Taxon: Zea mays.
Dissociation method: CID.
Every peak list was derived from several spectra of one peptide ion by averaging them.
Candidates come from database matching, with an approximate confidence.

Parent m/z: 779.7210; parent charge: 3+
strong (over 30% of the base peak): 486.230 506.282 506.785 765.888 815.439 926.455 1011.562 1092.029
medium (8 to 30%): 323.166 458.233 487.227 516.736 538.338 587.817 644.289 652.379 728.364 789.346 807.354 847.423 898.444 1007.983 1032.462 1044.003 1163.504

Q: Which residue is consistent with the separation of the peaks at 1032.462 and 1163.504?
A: Spacing 131.042 -> methionine (M), residue mass 131.040.

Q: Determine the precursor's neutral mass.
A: 2336.141 Da = 3 × (m/z − 1.00728).

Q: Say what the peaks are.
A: y4 = 538.338, y5 = 652.379, y6 = 815.439, y8 = 1011.562, y8^2+ = 506.282, y9^2+ = 587.817, y12^2+ = 765.888, y13^2+ = 847.423, y15^2+ = 926.455, y16^2+ = 1007.983, y18^2+ = 1092.029, y18^3+ = 728.364, b4 = 323.166, b5 = 486.230, b7 = 644.289, b8 = 807.354, b10 = 1032.462, b11 = 1163.504, b8-H2O = 789.346, a5 = 458.233, b5 M+1 = 487.227, y8^2+ M+1 = 506.785

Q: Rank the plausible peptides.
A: GPPAYGTYPQMYPVYNIIHR
P(correct): 99%
Not ruled out: none